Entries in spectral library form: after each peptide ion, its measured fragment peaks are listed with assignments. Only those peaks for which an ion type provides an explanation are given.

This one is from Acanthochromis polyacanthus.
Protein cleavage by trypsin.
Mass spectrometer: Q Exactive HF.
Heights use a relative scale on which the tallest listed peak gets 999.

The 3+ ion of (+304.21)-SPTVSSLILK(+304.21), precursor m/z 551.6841
305.211	276	intact tag
392.242	428	b1
451.316	999	y1
564.400	650	y2
572.333	266	b3-H2O
590.342	265	b3
677.486	177	y3
689.412	88	b4
758.430	95	b5-H2O
845.467	336	b6-H2O
863.471	195	b6
958.545	88	b7-H2O
976.552	136	b7
Assignment confidence: near certain